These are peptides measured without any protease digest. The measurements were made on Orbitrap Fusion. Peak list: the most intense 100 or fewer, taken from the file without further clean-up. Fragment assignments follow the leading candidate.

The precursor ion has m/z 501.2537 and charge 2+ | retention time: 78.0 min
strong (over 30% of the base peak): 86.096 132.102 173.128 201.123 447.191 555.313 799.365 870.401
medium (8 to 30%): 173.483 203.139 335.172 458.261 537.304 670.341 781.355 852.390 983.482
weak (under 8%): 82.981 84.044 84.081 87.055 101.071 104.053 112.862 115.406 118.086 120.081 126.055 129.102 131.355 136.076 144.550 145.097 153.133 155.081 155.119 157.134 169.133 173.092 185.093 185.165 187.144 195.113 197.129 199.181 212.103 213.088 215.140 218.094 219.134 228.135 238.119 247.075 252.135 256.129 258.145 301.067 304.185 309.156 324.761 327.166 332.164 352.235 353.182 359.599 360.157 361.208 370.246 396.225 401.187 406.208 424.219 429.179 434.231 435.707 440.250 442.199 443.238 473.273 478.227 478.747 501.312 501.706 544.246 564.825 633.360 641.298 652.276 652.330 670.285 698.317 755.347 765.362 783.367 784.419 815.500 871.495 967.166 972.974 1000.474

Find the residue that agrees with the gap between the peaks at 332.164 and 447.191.
Spacing 115.027 -> aspartate (D), residue mass 115.027.

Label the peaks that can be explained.
132.102 = y1 +L; 203.139 = y2 +A; 304.185 = y3 +T; 361.208 = y4 +G; 458.261 = y5 +P; 555.313 = y6 +P; 670.341 = y7 +D; 201.123 = b2 +SL; 332.164 = b3 +M; 447.191 = b4 +D; 544.246 = b5 +P; 641.298 = b6 +P; 698.317 = b7 +G; 799.365 = b8 +T; 870.401 = b9 +A; 440.250 = y5-H2O; 537.304 = y6-H2O; 652.330 = y7-H2O; 783.367 = y8-H2O; 429.179 = b4-H2O; 781.355 = b8-H2O; 852.390 = b9-H2O; 173.128 = a2; 145.097 = int TA-CO; 155.081 = int PG; 173.092 = int TA; 185.093 = int DP-CO; 195.113 = int PP; 213.088 = int DP; 238.119 = int PGT-H2O; 247.075 = int MD; 252.135 = int PPG; 256.129 = int PGT; 327.166 = int PGTA; 353.182 = int PPGT; 360.157 = int LMD; 424.219 = int PPGTA; 86.096 = L/I immonium; 104.053 = M immonium

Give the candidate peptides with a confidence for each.
SLMDPPGTAL (confidence 99%)